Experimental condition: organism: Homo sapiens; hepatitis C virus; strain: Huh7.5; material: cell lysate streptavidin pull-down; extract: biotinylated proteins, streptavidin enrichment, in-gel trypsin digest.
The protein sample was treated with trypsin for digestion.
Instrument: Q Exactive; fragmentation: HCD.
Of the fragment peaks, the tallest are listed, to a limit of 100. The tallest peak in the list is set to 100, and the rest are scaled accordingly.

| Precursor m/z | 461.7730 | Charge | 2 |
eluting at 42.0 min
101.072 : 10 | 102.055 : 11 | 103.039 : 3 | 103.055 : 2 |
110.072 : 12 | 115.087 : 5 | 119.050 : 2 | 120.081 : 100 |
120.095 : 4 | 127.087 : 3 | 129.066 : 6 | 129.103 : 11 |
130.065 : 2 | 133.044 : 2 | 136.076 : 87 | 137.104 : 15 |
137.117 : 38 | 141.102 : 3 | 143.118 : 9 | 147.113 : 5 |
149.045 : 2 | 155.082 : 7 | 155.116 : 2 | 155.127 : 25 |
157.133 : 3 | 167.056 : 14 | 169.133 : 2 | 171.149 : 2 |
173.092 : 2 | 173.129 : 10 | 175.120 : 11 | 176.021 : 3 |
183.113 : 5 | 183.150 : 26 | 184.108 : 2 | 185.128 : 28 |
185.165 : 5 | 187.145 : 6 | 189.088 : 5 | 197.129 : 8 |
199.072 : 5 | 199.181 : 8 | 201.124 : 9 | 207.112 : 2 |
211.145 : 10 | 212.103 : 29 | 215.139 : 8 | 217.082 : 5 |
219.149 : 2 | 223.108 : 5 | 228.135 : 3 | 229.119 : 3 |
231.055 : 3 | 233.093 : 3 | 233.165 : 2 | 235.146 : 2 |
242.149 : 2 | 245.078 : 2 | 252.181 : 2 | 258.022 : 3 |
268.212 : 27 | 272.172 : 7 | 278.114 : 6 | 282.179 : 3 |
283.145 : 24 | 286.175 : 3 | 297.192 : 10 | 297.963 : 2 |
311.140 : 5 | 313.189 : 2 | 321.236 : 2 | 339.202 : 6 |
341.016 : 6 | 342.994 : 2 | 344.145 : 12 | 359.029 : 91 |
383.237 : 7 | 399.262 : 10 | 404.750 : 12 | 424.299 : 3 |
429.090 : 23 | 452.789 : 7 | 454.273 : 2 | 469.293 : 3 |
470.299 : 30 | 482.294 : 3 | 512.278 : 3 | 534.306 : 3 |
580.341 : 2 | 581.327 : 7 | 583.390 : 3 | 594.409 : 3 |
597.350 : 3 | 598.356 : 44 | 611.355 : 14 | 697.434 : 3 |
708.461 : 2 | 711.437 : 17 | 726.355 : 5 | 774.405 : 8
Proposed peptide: GGPLQALTR(+10) (prob. 99%)
Modified residues: a heavy SILAC label on R9; Elemental formula: C33[13C]6H69N9[15N]4O12; Calculated mass: 921.5271 Da; Explained intensity: 19%; Bond coverage: 7 of 8; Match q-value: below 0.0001; Source protein: Lamina-associated polypeptide 2, isoforms beta/gamma (TMPO, P42167); Position in protein: 240-248; Observed mass: 921.531 Da
Assigned peaks:
  185.128 y1
  286.175 y2
  399.262 y3
  470.299 y4
  598.356 y5
  711.437 y6
  404.750 y7^2+
  212.103 b3
  580.341 y5-H2O
  581.327 y5-NH3
  184.108 a3
  101.072 Imm-Q